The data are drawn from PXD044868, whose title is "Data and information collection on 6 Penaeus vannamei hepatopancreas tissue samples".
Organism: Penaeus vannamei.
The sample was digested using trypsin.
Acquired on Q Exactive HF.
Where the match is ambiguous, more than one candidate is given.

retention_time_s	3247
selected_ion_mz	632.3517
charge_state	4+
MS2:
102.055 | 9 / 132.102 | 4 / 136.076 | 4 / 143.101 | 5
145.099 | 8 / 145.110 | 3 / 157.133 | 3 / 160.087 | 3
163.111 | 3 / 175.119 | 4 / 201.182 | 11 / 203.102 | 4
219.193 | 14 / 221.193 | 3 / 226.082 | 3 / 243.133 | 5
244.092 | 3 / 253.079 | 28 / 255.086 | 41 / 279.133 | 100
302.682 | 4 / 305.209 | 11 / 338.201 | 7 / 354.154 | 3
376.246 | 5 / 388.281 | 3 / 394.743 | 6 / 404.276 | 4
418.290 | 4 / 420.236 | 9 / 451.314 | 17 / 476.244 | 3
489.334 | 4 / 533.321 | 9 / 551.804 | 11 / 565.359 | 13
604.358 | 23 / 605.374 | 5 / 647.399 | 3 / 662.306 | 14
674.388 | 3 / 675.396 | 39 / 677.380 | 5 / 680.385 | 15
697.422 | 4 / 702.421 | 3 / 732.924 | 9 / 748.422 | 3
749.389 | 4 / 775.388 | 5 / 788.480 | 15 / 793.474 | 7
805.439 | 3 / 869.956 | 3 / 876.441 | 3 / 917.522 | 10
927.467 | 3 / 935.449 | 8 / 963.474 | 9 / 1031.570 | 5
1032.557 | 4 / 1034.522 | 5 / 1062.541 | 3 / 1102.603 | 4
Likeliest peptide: [+304.2054]-DLAALEDK[+304.2054]VSTLGEEATR, probability 0.99
Matched intensity: 30%
Backbone bonds with an ion: 14 of 17
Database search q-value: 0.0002
From protein: Spectrin alpha chain (C7M84_018870, A0A3R7LUE4)
Protein positions: 307-324
Species: Penaeus vannamei
Precursor neutral mass: 2525.378 Da
Order not shown by the fragments: G13-E14, E15-T17
Fragment ions:
- 675.396: b4
- 604.358: b3
- 788.480: b5
- 662.306: y6
- 917.522: b6
- 533.321: b2
- 420.236: b1
- 963.474: y9
- 102.055: immonium E
- 732.924: b8 2+
- 775.388: y7
- 175.119: y1
- 1032.557: b7
- 876.441: y8
- 869.956: y13 2+
- 476.244: y4
- 805.439: y12 2+
- 1062.541: y10
- 647.399: a4